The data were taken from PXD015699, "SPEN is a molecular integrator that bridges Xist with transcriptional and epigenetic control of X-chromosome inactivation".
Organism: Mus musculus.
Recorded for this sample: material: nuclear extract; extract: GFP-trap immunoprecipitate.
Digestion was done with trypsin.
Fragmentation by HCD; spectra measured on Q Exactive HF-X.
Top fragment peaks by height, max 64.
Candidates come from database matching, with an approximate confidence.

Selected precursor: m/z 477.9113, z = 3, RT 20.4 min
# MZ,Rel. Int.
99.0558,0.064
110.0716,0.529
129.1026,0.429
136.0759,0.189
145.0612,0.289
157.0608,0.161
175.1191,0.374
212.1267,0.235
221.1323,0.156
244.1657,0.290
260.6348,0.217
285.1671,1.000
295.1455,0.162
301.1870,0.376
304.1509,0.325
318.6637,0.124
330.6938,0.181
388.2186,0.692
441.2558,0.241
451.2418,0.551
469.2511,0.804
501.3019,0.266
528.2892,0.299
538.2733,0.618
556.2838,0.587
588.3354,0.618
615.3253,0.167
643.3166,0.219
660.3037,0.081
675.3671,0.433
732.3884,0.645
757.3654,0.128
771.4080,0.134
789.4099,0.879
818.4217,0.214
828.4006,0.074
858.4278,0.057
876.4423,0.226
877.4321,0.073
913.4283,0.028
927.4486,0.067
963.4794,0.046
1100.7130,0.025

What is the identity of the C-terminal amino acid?
Lysine, symbol K.

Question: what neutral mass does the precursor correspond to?
1430.712 Da, where the mass equals 3 times (m/z − 1.00728).

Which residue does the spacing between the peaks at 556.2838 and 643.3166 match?
With a residue mass of 87.0320, serine (S) matches the gap of 87.0328.

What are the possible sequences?
RGAPSSSGGSSISGPK
Probability correct: 99%

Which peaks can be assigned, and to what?
244.17 (y2), 301.19 (y3), 388.22 (y4), 501.30 (y5), 588.34 (y6), 675.37 (y7), 732.39 (y8), 789.41 (y9), 876.44 (y10), 963.48 (y11), 285.17 (b3), 469.25 (b5), 556.28 (b6), 643.32 (b7), 757.37 (b9), 129.10 (y1-H2O), 858.43 (y10-H2O), 99.06 (b2-NH3++), 451.24 (b5-H2O), 538.27 (b6-H2O), 441.26 (a5), 528.29 (a6), 615.33 (a7), 145.06 (int. SG)

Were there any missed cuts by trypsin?
n = 1; after R1.

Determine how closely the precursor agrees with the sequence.
Calculated m/z: 477.9111; error: +0.5 ppm.

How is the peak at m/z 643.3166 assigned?
m/z 643.3166: b7, the first 7 residues (RGAPSSS), charge 1+.